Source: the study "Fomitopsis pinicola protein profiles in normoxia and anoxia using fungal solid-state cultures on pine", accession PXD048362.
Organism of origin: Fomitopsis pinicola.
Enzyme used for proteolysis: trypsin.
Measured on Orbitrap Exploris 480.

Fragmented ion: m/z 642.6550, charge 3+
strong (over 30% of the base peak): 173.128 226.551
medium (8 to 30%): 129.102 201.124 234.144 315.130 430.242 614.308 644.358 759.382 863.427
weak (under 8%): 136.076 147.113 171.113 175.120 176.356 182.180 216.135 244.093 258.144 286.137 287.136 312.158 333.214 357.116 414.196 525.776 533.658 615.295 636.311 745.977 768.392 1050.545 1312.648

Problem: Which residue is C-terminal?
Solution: That is lysine (K).

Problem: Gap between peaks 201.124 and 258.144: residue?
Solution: gap=57.020; residue=glycine (G); residue mass=57.021

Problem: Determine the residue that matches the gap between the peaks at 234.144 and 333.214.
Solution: Subtraction gives 99.070, which matches the residue mass of valine (V) (99.068).

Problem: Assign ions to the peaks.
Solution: [(147.113, "y1 +K"), (234.144, "y2 +S"), (333.214, "y3 +V"), (644.358, "y6 +PDV"), (759.382, "y7 +D"), (1050.545, "y9 +YK"), (525.776, "y9(2+)"), (1312.648, "y11 +FD"), (863.427, "y16(2+)"), (201.124, "b2 +SL"), (258.144, "b3 +G"), (614.308, "b7"), (129.102, "y1-H2O"), (216.135, "y2-H2O"), (173.128, "a2"), (171.113, "int LG"), (244.093, "int GAD"), (286.137, "int DAV"), (315.130, "int GADA"), (136.076, "Y immonium")]

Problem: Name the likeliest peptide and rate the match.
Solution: SLGADAVFDYKDPDVVSK
Certainty: 0.99

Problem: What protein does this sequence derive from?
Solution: Enoyl reductase (ER) domain-containing protein (FOMPIDRAFT_1031239, S8FKA1, Fomitopsis schrenkii), residues 190 to 207.

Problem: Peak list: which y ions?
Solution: y1, y2, y3, y6, y7, y9, y11 and y16.

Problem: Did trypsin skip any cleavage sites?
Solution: The enzyme failed to cut after K11, giving a count of 1.